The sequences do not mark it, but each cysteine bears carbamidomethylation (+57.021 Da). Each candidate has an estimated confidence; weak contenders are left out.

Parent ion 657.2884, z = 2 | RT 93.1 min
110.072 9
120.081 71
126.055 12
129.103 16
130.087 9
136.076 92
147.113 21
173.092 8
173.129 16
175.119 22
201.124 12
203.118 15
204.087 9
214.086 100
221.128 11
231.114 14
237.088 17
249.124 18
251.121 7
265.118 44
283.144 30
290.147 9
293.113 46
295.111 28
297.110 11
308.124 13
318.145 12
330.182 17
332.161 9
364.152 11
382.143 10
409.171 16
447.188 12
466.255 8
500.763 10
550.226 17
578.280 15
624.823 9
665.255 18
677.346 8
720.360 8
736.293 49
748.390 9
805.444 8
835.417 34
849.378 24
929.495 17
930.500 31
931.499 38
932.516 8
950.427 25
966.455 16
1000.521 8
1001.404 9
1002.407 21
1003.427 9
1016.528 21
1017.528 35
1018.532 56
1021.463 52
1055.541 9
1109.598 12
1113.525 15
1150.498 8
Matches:
1. YEATIADMEDR (99%)
Modified residues: none
Molecular formula: C54H84N14O22S
Calculated mass: 1312.5605 Da
Error: +1.3 ppm
Bond coverage: 9 of 10
Source protein: Myosin-14 (MYH14, Q7Z406)
Residues: 1049-1059
Neutral mass: 1312.562 Da
Ion assignments: 136.076 [Imm-Y], 175.119 [y1], 265.118 [a2], 290.147 [y2], 293.113 [b2], 364.152 [b3], 447.188 [b4-H2O], 550.226 [y4], 578.280 [b5], 665.255 [y5], 736.293 [y6], 849.378 [y7], 950.427 [y8], 1021.463 [y9], 1150.498 [y10]

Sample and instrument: The analysed material came from Homo sapiens. The sample: run type: pooled QC; method: Q Exactive HF-X, label-free data-dependent acquisition, unfractionated. Digested with trypsin. Peptide fragmentation: HCD.